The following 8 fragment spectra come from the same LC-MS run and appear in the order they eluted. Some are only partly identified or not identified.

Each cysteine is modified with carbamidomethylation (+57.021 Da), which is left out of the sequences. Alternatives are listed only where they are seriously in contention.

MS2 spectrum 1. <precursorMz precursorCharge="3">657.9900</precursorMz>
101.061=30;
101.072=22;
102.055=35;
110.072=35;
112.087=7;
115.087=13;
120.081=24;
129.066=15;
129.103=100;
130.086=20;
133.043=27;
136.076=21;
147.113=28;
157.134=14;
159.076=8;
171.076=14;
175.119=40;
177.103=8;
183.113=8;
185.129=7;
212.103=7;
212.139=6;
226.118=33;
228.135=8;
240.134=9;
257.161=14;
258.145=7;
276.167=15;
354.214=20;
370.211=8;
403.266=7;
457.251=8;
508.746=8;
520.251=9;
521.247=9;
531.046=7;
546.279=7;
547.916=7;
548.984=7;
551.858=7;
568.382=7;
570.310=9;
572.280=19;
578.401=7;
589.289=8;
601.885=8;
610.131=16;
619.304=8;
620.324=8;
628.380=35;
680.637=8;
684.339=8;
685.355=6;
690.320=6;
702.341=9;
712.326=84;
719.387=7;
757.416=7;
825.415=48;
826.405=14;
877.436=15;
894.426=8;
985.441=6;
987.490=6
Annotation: y1 +K at 147.113; y3 +KQ at 403.266; y5 +PQ at 628.380; y6 +E at 757.416; b6 at 712.326; b7 +I at 825.415; b8 +C at 985.441; y1-H2O at 129.103; y1-NH3 at 130.086; y2-H2O at 257.161; y2-NH3 at 258.145; y6-H2O 2+ at 370.211; a2 at 183.113; internal PQK at 354.214; Imm-Q at 101.072; Imm-E at 102.055; Imm-R-NH3 at 112.087; Imm-C(cam) at 133.043
Possible peptides: {"[Gln->pyro-Glu]-QVERSEICTEEPQKQK": "fairly confident"}
Share of listed intensity explained: 47%

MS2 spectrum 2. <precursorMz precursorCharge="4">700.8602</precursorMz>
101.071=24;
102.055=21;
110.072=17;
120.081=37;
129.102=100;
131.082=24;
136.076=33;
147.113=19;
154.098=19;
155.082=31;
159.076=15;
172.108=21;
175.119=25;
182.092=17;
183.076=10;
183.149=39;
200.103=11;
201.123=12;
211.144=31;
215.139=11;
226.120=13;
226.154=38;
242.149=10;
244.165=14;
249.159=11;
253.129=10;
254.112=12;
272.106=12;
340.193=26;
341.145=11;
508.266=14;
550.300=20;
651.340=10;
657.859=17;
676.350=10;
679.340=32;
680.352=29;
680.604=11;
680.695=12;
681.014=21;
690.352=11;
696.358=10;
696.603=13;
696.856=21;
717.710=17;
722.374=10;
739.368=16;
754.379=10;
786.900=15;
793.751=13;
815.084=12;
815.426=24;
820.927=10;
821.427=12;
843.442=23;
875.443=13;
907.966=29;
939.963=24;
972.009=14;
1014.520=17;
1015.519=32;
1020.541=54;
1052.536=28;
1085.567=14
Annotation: y1 +R at 175.119; y12 2+ at 754.379; y14 2+ +LE at 875.443; y15 2+ +E at 939.963; y17 2+ +PK at 1052.536; y20 3+ +PLE at 815.084; b2 +QA at 200.103; y14-CH4SO 2+ at 843.442; y15-CH4SO 2+ at 907.966; y17-CH4SO 2+ at 1020.541; b2-H2O at 182.092; b2-NH3 at 183.076; b3-H2O at 253.129; b3-NH3 at 254.112; b4-NH3 at 341.145; b6-H2O at 550.300; b7-H2O at 679.340; a1 at 101.071; a2 at 172.108; precursor-H2O 4+ at 696.358; precursor-NH3 4+ at 696.603; Imm-E at 102.055; precursor-NH3 4+ iso1 at 696.856
Possible peptides: {"QAASPLEPKELEELRDKNESLTM[Oxidation]R": "fairly confident"}
Share of listed intensity explained: 35%

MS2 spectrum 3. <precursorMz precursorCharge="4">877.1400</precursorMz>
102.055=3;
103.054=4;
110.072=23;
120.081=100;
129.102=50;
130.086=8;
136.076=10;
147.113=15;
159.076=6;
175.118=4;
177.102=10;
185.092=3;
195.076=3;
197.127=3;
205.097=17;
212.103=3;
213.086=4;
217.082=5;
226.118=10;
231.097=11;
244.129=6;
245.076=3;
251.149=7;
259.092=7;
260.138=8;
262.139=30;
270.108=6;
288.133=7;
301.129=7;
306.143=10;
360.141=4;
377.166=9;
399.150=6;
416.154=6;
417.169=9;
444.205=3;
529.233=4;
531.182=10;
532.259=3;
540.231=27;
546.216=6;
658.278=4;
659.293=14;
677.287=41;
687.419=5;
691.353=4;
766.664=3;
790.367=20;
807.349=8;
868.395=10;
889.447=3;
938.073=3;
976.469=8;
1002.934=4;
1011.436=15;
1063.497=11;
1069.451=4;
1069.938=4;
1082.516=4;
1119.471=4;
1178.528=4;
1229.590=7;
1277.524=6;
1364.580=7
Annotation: y1 +K at 147.113; y2 +D at 262.139; y3 +D at 377.166; y4 +Y at 540.231; y5 +H at 677.287; y6 +I at 790.367; y7 +V at 889.447; y8 +S at 976.469; y9 +S at 1063.497; y9 2+ at 532.259; y10 +D at 1178.528; y12 +GE at 1364.580; y15 2+ +NKE at 868.395; y19 2+ at 1011.436; y21 2+ +TD at 1119.471; b2 +FG at 205.097; b3 +T at 306.143; y1-H2O at 129.102; y1-NH3 at 130.086; y2-H2O at 244.129; y3-NH3 at 360.141; y19-NH3 2+ at 1002.934; b3-H2O at 288.133; b4-H2O at 417.169; b5-H2O at 546.216; b6-H2O at 659.293; a2 at 177.102; internal GT at 159.076; internal TE-H2O at 213.086; internal TD at 217.082; internal TE at 231.097; internal DE at 245.076; internal IH at 251.149; internal EE at 259.092; internal HY at 301.129; internal HYD at 416.154; internal KDEA at 444.205; internal HYDD at 531.182; Imm-E at 102.055; Imm-H at 110.072; Imm-F at 120.081; Imm-Y at 136.076
Possible peptides: {"FGTEELFKDEATDGGGDNKEGEDSSVIHYDDK at M+1": "fairly confident"}
Share of listed intensity explained: 84%

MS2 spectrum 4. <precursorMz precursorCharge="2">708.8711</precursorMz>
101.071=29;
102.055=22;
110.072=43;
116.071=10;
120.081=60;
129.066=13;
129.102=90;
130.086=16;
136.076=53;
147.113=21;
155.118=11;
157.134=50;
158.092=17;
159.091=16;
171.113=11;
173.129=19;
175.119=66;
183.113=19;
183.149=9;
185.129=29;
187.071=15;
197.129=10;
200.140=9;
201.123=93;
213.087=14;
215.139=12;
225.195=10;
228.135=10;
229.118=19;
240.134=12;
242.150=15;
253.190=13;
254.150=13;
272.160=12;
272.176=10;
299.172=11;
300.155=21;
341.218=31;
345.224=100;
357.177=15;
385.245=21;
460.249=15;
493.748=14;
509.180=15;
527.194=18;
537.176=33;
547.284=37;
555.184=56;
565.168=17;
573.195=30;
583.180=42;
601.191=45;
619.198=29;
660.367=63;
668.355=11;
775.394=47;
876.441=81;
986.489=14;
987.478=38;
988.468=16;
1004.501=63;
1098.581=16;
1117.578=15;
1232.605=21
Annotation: y1 +R at 175.119; y3 +GL at 345.224; y4 +D at 460.249; y5 +S at 547.284; y6 +L at 660.367; y7 +D at 775.394; y8 +T at 876.441; y9 +Q at 1004.501; y10 +L at 1117.578; y11 +N[Deamidated] at 1232.605; b2 +IA at 185.129; b3 +N[Deamidated] at 300.155; y1-NH3 at 158.092; y9-H2O at 986.489; y9-NH3 at 987.478; y9-H2O 2+ at 493.748; a2 at 157.134; a3 at 272.160; internal N[Deamidated]LQ at 357.177; Imm-Q at 101.071
Possible peptides: {"IAN[Deamidated]LQTDLSDGLR": "confident"}
Share of listed intensity explained: 41%

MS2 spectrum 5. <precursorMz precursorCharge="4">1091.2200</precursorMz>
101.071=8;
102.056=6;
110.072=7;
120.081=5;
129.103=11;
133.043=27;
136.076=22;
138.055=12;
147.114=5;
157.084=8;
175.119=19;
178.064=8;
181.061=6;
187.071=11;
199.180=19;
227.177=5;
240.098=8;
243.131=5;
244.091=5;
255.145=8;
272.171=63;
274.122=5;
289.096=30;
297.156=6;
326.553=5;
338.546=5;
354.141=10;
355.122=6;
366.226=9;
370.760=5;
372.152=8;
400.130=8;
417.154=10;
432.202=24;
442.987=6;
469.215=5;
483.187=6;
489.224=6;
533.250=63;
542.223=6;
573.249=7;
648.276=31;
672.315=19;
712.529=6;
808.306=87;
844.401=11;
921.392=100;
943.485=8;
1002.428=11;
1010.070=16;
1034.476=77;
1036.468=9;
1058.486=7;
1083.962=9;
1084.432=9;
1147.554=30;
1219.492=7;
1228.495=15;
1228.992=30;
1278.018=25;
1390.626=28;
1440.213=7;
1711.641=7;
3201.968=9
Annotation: y1 +R at 175.119; y2 +P at 272.171; y3 +C at 432.202; y4 +T at 533.250; y5 +D at 648.276; y6 +C at 808.306; y7 +L at 921.392; y8 +I at 1034.476; y9 +I at 1147.554; y12 +GGE at 1390.626; b5 at 573.249; b6 +V at 672.315; b8 +TA at 844.401; b9 +V at 943.485; b10 +D at 1058.486; b18 2+ at 1002.428; b19 2+ +Y at 1083.962; b21 2+ +CE at 1228.495; b22 2+ +V at 1278.018; b26 3+ at 1010.070; y2-NH3 at 255.145; b3-H2O at 297.156; b21-H2O 2+ at 1219.492; internal GE at 187.071; internal II-CO at 199.180; internal II at 227.177; internal EI at 243.131; internal QD at 244.091; internal LC at 274.122; internal CQ at 289.096; internal TDH at 354.141; internal QGGE at 372.152; internal CQQ at 417.154; Imm-Q at 101.071; Imm-E at 102.056; Imm-H at 110.072; Imm-C(cam) at 133.043; Imm-Y at 136.076; b21 2+ iso1 at 1228.992
Possible peptides: {"KGEEEVTAVDGYETDHQDYCEVCQQGGEIILCDTCPR at M+1": "fairly confident"}
Share of listed intensity explained: 83%

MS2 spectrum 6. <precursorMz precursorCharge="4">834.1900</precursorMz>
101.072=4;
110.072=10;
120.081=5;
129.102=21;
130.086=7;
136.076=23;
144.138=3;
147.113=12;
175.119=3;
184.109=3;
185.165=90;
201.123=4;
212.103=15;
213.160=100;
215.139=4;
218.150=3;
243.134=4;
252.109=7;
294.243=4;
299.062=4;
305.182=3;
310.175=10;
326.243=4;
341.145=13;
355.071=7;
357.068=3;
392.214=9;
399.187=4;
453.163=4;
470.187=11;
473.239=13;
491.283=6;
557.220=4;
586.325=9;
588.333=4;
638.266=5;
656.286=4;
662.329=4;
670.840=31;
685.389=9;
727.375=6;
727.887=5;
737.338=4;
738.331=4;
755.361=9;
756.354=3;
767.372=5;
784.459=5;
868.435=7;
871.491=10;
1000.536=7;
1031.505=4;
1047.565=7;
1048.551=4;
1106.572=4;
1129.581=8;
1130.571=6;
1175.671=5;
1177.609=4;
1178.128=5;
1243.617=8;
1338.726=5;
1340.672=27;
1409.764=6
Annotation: y1 +K at 147.113; y2 +A at 218.150; y3 +S at 305.182; y4 +S at 392.214; y5 +V at 491.283; y10 at 1047.565; y11 +K at 1175.671; y11 2+ at 588.333; y12 +Y at 1338.726; y13 +A at 1409.764; y21 2+ at 1177.609; b2 +VL at 213.160; y1-H2O at 129.102; y1-NH3 at 130.086; y2-NH3 at 201.123; a2 at 185.165; internal NP-CO at 184.109; internal NP at 212.103; internal LE-CO at 215.139; internal LE at 243.134; internal HN at 252.109; internal LIV at 326.243; internal NPE at 341.145; Imm-Q at 101.072; Imm-H at 110.072; Imm-Y at 136.076
Possible peptides: {"VLESVTVHNPENQSYLIAYKDSQLIVSSAK at M+1": "leaning", "VLESVTVHNPEN[Deamidated]QSYLIAYKDSQLIVSSAK": "doubtful"}

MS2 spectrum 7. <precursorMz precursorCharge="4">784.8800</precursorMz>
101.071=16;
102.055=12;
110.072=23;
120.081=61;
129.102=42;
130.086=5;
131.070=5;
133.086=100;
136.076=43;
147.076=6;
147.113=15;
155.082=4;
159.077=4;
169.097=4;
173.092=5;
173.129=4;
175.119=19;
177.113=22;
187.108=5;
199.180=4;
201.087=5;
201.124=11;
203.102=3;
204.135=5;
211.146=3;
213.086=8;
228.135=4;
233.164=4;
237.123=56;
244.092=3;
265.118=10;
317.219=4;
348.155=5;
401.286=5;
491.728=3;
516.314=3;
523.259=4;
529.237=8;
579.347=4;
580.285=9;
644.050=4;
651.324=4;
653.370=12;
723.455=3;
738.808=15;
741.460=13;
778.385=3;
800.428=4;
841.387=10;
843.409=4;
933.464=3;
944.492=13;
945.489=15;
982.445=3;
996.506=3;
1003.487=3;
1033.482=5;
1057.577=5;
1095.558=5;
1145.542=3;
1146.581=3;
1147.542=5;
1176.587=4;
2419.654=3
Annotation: y1 +R at 175.119; y3 +LL at 401.286; y4 +D at 516.314; y5 +H at 653.370; y8 +GSF at 944.492; y9 +L at 1057.577; y16 2+ at 945.489; y18 2+ +HY at 1095.558; b2 +TY at 265.118; b3-H2O at 348.155; a2 at 237.123; Imm-Q at 101.071; Imm-E at 102.055; Imm-H at 110.072; Imm-F at 120.081; Imm-Y at 136.076
Possible peptides: {"TYTETVN[Deamidated]HHYLLFQDTDLGSFHDLLR": "leaning", "TYTETVNHHYLLFQDTDLGSFHDLLR at M+1": "doubtful"}
Either deamidation, or the instrument picked a heavier isotope.

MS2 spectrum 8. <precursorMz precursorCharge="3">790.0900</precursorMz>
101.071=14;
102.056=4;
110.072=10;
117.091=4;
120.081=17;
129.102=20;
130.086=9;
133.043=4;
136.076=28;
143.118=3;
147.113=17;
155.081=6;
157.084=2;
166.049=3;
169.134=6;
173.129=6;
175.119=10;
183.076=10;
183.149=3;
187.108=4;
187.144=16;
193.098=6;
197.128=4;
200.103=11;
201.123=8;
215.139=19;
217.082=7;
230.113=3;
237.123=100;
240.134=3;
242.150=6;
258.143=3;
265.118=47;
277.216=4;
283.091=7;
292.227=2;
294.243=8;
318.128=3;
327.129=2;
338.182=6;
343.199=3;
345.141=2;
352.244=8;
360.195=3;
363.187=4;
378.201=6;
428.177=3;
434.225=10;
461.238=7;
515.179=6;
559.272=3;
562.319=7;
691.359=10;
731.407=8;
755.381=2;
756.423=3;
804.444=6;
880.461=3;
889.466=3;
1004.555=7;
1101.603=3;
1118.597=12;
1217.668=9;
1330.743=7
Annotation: y1 +K at 147.113; y3 +SE at 363.187; y4 +A at 434.225; y5 +K at 562.319; y6 +E at 691.359; y7 +L at 804.444; y9 +SL at 1004.555; y10 +N at 1118.597; y11 +V at 1217.668; y12 +L at 1330.743; b2 +TY at 265.118; b3 +L at 378.201; y1-H2O at 129.102; y1-NH3 at 130.086; y2-H2O at 258.143; y16-NH3 2+ at 880.461; b3-H2O at 360.195; b4-H2O at 461.238; a2 at 237.123; internal SL-CO at 173.129; internal LT-CO at 187.144; internal LT-H2O at 197.128; internal SL at 201.123; internal LT at 215.139; internal TD at 217.082; internal TDT at 318.128; Imm-E at 102.056; Imm-Y at 136.076
Possible peptides: {"TYLTITDTQ[Deamidated]LVNSLLEKASEK": "tentative", "TYLTITDTQLVNSLLEKASEK at M+1": "doubtful"}
Either deamidation, or the instrument picked a heavier isotope.

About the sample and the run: The material is from Homo sapiens. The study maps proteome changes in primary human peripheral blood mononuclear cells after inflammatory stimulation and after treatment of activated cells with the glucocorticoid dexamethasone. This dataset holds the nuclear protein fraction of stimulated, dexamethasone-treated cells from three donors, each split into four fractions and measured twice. Sample conditions: material: peripheral blood mononuclear cells; treatment: inflammatory stimulation plus dexamethasone; extract: nuclear proteins; method: Q Exactive LC-MS/MS. The peptides come from proteins digested with trypsin. Peptide fragmentation: HCD.